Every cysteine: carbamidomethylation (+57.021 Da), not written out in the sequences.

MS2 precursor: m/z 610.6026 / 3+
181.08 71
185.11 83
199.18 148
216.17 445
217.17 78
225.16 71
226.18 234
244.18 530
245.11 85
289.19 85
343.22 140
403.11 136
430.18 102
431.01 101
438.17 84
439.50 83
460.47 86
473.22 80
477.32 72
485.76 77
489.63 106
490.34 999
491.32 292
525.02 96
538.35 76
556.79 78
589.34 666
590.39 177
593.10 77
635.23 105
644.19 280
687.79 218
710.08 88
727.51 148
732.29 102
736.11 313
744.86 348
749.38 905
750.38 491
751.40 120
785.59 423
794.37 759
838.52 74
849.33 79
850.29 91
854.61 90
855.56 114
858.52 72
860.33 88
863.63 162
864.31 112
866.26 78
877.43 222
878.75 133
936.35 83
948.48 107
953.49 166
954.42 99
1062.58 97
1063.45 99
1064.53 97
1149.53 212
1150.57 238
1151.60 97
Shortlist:
1. NEVNSHSNAQCVSNNR, near certain, 99%
Chemical formula: C69H112N28O29S
Calculated mass: 1828.7871 Da
Precursor error: -0.6 ppm
Matched intensity: 57%
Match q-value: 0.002
Observed mass: 1828.786 Da
Cleavage: one end was not made by the enzyme
Order taken from the database: N15-R16
Peaks accounted for:
181.08 71 ?
185.11 83 ?
199.18 148 ?
216.17 445 a2
217.17 78 ?
225.16 71 ?
226.18 234 b2-H2O
244.18 530 b2
245.11 85 ?
289.19 85 y2
343.22 140 b3
403.11 136 y3
430.18 102 ?
431.01 101 ?
438.17 84 ?
439.50 83 y7^2+
460.47 86 ?
473.22 80 y4-NH3
477.32 72 b9^2+
485.76 77 ?
489.63 106 ?
490.34 999 y4
491.32 292 y4 isotope
525.02 96 ?
538.35 76 ?
556.79 78 ?
589.34 666 y5
590.39 177 y5 isotope
593.10 77 ?
635.23 105 ?
644.19 280 y11^2+
687.79 218 y12^2+
710.08 88 ?
727.51 148 ?
732.29 102 ?
736.11 313 ?
744.86 348 ?
749.38 905 y6
750.38 491 y6 isotope
751.40 120 ?
785.59 423 ?
794.37 759 ?
838.52 74 ?
849.33 79 y15-H2O^2+
850.29 91 ?
854.61 90 ?
855.56 114 ?
858.52 72 y15^2+
860.33 88 ?
863.63 162 ?
864.31 112 ?
866.26 78 ?
877.43 222 y7
878.75 133 ?
936.35 83 ?
948.48 107 y8
953.49 166 b9
954.42 99 b9 isotope
1062.58 97 y9
1063.45 99 b10-H2O
1064.53 97 ?
1149.53 212 y10
1150.57 238 ?
1151.60 97 ?

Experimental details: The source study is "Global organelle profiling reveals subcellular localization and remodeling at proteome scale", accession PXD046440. The study's record names Homo sapiens and Human coronavirus OC43. The sample: strain: HEK293; material: cells. The protease used was trypsin. Acquisition details: instrument Orbitrap Fusion Lumos, fragmentation HCD. Fragment m/z values are accurate only to about 0.5.